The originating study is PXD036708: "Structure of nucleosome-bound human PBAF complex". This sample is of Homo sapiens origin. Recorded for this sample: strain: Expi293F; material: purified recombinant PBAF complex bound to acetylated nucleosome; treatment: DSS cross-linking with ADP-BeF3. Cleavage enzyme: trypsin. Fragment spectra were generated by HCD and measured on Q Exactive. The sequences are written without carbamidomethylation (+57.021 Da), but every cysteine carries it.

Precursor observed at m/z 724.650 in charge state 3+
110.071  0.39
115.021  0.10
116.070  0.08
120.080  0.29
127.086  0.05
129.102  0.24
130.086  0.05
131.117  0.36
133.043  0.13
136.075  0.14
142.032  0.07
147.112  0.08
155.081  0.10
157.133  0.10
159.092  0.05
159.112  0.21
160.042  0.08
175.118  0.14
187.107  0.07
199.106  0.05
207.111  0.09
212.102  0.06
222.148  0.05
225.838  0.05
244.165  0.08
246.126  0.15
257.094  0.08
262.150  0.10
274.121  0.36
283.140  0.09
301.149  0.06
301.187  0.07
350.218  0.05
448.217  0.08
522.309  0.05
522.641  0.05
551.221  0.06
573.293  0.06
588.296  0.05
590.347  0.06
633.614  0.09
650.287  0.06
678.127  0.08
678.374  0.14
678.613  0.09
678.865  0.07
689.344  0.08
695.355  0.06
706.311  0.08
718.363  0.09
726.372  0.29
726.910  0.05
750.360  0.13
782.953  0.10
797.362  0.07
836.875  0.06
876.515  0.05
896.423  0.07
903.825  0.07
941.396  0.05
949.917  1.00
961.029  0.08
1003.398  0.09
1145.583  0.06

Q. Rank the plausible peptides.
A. LCPENFRDEDVFVCESR
Posterior probability: 99%

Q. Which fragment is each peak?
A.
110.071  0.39 [none]
115.021  0.10 [none]
116.070  0.08 [none]
120.080  0.29 [imm. F]
127.086  0.05 [none]
129.102  0.24 [none]
130.086  0.05 [none]
131.117  0.36 [none]
133.043  0.13 [imm. C(cam)]
136.075  0.14 [none]
142.032  0.07 [none]
147.112  0.08 [none]
155.081  0.10 [none]
157.133  0.10 [none]
159.092  0.05 [none]
159.112  0.21 [none]
160.042  0.08 [none]
175.118  0.14 [y1]
187.107  0.07 [none]
199.106  0.05 [none]
207.111  0.09 [none]
212.102  0.06 [none]
222.148  0.05 [none]
225.838  0.05 [none]
244.165  0.08 [none]
246.126  0.15 [a2]
257.094  0.08 [none]
262.150  0.10 [y2]
274.121  0.36 [b2]
283.140  0.09 [none]
301.149  0.06 [none]
301.187  0.07 [none]
350.218  0.05 [none]
448.217  0.08 [none]
522.309  0.05 [none]
522.641  0.05 [none]
551.221  0.06 [y4]
573.293  0.06 [none]
588.296  0.05 [none]
590.347  0.06 [none]
633.614  0.09 [y15^3+]
650.287  0.06 [y5]
678.127  0.08 [none]
678.374  0.14 [none]
678.613  0.09 [none]
678.865  0.07 [none]
689.344  0.08 [none]
695.355  0.06 [none]
706.311  0.08 [y11^2+]
718.363  0.09 [none]
726.372  0.29 [none]
726.910  0.05 [none]
750.360  0.13 [none]
782.953  0.10 [none]
797.362  0.07 [y6]
836.875  0.06 [y13^2+]
876.515  0.05 [none]
896.423  0.07 [y7]
903.825  0.07 [none]
941.396  0.05 [y15-NH3^2+]
949.917  1.00 [y15^2+]
961.029  0.08 [none]
1003.398  0.09 [none]
1145.583  0.06 [none]